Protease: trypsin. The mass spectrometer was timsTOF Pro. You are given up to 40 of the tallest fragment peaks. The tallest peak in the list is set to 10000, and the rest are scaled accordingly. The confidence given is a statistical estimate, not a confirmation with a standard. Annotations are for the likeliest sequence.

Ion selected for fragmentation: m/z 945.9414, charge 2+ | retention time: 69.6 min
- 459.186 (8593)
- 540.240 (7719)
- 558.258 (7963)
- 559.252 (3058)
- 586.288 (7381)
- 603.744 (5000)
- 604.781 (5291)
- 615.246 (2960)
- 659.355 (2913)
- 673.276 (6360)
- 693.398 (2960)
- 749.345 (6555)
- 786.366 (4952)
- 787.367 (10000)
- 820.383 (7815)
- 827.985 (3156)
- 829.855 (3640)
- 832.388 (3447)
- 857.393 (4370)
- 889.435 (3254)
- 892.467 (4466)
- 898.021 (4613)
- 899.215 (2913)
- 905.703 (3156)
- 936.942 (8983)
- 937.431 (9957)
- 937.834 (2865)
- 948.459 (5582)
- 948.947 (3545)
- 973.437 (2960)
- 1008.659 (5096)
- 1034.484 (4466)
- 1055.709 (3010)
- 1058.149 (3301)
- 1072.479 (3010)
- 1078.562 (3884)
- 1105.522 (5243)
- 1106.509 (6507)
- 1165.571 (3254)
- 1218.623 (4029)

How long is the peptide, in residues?
16 amino acid residues.

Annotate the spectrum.
  586.288 y4
  749.345 y5
  820.383 y6
  1034.484 y8
  1105.522 y9
  1218.623 y10
  459.186 b4
  558.258 b5
  673.276 b6
  786.366 b7
  857.393 b8
  540.240 b5-H2O
  936.942 p-H2O^2+
  937.431 p-NH3^2+

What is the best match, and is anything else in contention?
TQNDVDIADVAYYFEK
Match probability: 99%
Alternative assignments: none

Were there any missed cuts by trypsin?
The peptide contains none.

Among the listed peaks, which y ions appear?
y4, y5, y6, y8, y9 and y10.

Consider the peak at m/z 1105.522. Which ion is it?
m/z 1105.522, ion y9, the last 9 residues (ADVAYYFEK), charge 1+.